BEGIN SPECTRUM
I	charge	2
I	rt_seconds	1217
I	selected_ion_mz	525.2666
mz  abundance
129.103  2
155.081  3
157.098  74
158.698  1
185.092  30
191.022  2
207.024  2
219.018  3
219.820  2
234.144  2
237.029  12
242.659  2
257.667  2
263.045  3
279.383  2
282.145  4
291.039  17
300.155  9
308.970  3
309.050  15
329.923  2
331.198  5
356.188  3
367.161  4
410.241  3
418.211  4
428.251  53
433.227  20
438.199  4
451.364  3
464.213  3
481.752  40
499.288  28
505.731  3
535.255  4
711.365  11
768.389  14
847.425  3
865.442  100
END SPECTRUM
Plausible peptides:
* SPPGPDAPPSK (0.99)
Precursor error: -0.3 ppm
Backbone bonds with an ion: 8 of 10
Source protein: Regulator of G-protein signaling 3 (RGS3, P49796)
Protein positions: 752-762
Observed mass: 1048.519 Da
Annotation: {"129.103": "y1-H2O", "155.081": "int PG", "157.098": "a2", "185.092": "b2", "234.144": "y2", "282.145": "b3", "331.198": "y3", "356.188": "y7 2+", "367.161": "int PGPD", "410.241": "y4-H2O", "418.211": "b5-H2O", "428.251": "y4", "433.227": "y9 2+", "438.199": "int PGPDA", "464.213": "int PPGPD", "481.752": "y10 2+", "499.288": "y5", "535.255": "int PPGPDA", "711.365": "y7", "768.389": "y8", "847.425": "y9-H2O", "865.442": "y9"}

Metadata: The specimen is from Homo sapiens. These are HCD spectra.